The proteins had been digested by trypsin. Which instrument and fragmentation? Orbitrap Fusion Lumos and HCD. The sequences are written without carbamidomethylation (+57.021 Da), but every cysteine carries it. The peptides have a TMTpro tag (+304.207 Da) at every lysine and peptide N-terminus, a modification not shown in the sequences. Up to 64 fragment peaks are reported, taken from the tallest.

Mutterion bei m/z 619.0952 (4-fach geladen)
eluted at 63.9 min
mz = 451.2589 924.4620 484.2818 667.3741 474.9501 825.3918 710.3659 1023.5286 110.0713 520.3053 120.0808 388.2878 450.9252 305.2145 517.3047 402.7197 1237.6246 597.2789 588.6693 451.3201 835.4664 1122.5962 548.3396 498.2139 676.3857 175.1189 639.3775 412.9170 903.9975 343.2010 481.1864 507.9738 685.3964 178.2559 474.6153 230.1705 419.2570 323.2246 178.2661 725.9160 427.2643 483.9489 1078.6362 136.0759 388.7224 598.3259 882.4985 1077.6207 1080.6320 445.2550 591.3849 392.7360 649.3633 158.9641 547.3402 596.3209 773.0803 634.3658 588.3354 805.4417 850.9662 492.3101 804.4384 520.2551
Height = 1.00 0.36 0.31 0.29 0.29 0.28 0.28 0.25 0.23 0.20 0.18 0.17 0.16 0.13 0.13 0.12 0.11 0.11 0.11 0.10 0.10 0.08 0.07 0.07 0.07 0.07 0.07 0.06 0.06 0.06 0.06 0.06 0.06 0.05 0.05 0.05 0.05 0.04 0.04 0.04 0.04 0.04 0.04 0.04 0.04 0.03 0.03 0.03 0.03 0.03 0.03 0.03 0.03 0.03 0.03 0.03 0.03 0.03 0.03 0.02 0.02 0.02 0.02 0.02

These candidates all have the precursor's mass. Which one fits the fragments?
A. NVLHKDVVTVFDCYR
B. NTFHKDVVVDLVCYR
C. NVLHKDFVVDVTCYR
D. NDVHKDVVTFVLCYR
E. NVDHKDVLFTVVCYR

(B)

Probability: 99%
Peaks accounted for: 110.0713 [H immonium] | 120.0808 [F immonium] | 136.0759 [Y immonium] | 175.1189 [y1] | 305.2145 [whole tag] | 402.7197 [b4++] | 412.9170 [b5+++] | 419.2570 [b1] | 451.2589 [b6+++] | 481.1864 [y3-NH3] | 484.2818 [b7+++] | 492.3101 [a2] | 498.2139 [y3] | 517.3047 [b8+++] | 520.3053 [b2] | 548.3396 [KD internal] | 588.6693 [b10+++] | 597.2789 [y4] | 639.3775 [a3] | 649.3633 [b3-H2O] | 667.3741 [b3] | 676.3857 [b6++] | 685.3964 [HKD internal] | 710.3659 [y5] | 725.9160 [b7++] | 804.4384 [b4] | 805.4417 [b4 isotope] | 825.3918 [y6] | 835.4664 [y11++] | 882.4985 [b10++] | 903.9975 [y12++] | 924.4620 [y7] | 1023.5286 [y8] | 1122.5962 [y9] | 1237.6246 [y10]